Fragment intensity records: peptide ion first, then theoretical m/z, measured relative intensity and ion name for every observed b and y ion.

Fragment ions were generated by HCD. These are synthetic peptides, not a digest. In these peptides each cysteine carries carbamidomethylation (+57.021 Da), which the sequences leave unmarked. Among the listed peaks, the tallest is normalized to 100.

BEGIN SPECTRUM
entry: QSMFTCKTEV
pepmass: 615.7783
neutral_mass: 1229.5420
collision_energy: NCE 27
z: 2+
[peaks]
#1 (118.0863,24.0) <y1+>
#2 (216.0979,42.0) <b2+>
#3 (247.1288,13.0) <y2+>
#4 (347.1384,25.0) <b3+>
#5 (348.1765,9.0) <y3+>
#6 (442.7128,6.0) <y7++>
#7 (476.2715,21.0) <y4+>
#8 (494.2068,9.0) <b4+>
#9 (557.2388,28.0) <b9++>
#10 (636.3021,49.0) <y5+>
#11 (737.3498,100.0) <y6+>
#12 (884.4182,60.0) <y7+>
#13 (984.4277,7.0) <b8+>
#14 (1015.4587,44.0) <y8+>
#15 (1102.4907,24.0) <y9+>
#16 (1113.4703,13.0) <b9+>
END SPECTRUM

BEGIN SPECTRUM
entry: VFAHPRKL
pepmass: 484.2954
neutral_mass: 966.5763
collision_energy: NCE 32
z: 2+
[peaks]
#1 (247.1441,28.0) <b2+>
#2 (260.1969,4.0) <y2+>
#3 (318.1812,3.0) <b3+>
#4 (325.7085,29.0) <y5++>
#5 (361.2270,17.0) <y6++>
#6 (416.2980,3.0) <y3+>
#7 (418.7481,5.0) <b7++>
#8 (434.7612,31.0) <y7++>
#9 (455.2401,3.0) <b4+>
#10 (513.3508,100.0) <y4+>
#11 (650.4097,30.0) <y5+>
#12 (721.4468,53.0) <y6+>
#13 (868.5152,18.0) <y7+>
END SPECTRUM

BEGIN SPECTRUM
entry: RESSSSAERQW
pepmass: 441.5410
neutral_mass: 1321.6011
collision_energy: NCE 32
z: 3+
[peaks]
#1 (205.0972,10.0) <y1+>
#2 (286.1510,17.0) <b2+>
#3 (333.1557,3.0) <y2+>
#4 (373.1830,21.0) <b3+>
#5 (460.2150,40.0) <b4+>
#6 (489.2568,34.0) <y3+>
#7 (495.7336,26.0) <b9++>
#8 (547.2471,41.0) <b5+>
#9 (559.7629,14.0) <b10++>
#10 (618.2994,100.0) <y4+>
#11 (634.2791,37.0) <b6+>
#12 (689.3365,70.0) <y5+>
#13 (705.3162,10.0) <b7+>
#14 (776.3686,33.0) <y6+>
#15 (834.3588,2.0) <b8+>
#16 (863.4006,4.0) <y7+>
END SPECTRUM

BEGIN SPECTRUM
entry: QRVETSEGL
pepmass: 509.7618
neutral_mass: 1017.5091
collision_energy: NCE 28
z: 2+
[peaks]
#1 (132.1019,45.0) <y1+>
#2 (189.1234,93.0) <y2+>
#3 (285.1670,6.0) <b2+>
#4 (307.6665,2.0) <b5++>
#5 (318.1660,5.0) <y3+>
#6 (351.1825,2.0) <b6++>
#7 (384.2354,3.0) <b3+>
#8 (405.1980,3.0) <y4+>
#9 (415.7038,5.0) <b7++>
#10 (444.2145,7.0) <b8++>
#11 (506.2457,3.0) <y5+>
#12 (513.2780,19.0) <b4+>
#13 (614.3256,25.0) <b5+>
#14 (701.3577,36.0) <b6+>
#15 (830.4003,100.0) <b7+>
#16 (887.4218,57.0) <b8+>
END SPECTRUM

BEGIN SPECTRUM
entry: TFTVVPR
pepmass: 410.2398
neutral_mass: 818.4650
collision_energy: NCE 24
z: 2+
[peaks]
#1 (175.1190,2.0) <y1+>
#2 (249.1234,29.0) <b2+>
#3 (272.1717,9.0) <y2+>
#4 (286.1818,2.0) <y5++>
#5 (350.1711,4.0) <b3+>
#6 (359.7159,2.0) <y6++>
#7 (371.2401,22.0) <y3+>
#8 (470.3085,23.0) <y4+>
#9 (571.3562,100.0) <y5+>
#10 (718.4246,2.0) <y6+>
END SPECTRUM